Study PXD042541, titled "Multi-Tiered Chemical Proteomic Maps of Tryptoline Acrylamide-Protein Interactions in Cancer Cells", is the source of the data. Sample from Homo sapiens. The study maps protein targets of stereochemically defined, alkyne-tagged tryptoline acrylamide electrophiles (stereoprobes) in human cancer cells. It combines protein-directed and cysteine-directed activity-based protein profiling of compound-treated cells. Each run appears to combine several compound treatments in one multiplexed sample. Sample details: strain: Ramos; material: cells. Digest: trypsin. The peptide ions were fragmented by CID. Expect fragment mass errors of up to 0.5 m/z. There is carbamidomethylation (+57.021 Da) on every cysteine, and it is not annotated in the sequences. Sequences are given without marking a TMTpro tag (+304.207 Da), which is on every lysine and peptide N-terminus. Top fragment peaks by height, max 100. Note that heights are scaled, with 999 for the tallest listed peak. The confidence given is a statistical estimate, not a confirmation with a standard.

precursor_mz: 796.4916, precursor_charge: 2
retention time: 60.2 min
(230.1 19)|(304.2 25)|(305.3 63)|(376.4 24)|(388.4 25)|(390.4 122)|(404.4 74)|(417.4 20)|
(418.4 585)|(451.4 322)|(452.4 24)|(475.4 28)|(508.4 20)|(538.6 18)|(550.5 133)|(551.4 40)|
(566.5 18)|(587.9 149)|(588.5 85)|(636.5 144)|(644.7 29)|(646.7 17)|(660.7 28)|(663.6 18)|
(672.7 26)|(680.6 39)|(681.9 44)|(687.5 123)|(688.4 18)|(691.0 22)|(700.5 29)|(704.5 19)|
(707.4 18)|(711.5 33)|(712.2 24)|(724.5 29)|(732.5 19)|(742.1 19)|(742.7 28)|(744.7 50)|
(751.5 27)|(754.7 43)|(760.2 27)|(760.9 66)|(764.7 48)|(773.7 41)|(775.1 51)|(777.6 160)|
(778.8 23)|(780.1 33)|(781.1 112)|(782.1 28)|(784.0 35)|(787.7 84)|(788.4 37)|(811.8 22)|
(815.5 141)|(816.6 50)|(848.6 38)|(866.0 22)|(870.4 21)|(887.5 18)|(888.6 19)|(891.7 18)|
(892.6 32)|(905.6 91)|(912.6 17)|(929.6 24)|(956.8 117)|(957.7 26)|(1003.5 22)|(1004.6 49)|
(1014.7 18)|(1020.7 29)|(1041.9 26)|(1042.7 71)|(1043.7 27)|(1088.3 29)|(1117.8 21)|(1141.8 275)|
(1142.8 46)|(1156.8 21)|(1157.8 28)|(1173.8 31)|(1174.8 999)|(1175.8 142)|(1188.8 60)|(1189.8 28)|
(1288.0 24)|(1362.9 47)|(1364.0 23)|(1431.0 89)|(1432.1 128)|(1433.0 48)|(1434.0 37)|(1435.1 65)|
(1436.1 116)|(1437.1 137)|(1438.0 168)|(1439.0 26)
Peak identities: 390.4 (a1); 418.4 (b1); 451.4 (y1); 452.4 (y1 13C); 550.5 (y2); 551.4 (y2 13C); 587.9 (y8++); 663.6 (y3); 700.5 (b4); 777.6 (y4); 787.7 (precursor-H2O++); 815.5 (b5); 816.6 (b5 13C); 892.6 (y5); 929.6 (b6); 1020.7 (y6); 1042.7 (b7); 1043.7 (b7 13C); 1141.8 (b8); 1142.8 (b8 13C); 1156.8 (y8-H2O); 1157.8 (y8-NH3); 1174.8 (y8); 1175.8 (y8 13C)
Peptide call: LPGQDNLVK
Conf.: almost certain, 98%
Modified residues: only the fixed ones
Chemical formula: C59[13C]14H124N14[15N]4O20
Calculated monoisotopic mass: 1590.9590 Da
Cleavages seen: 7 of 8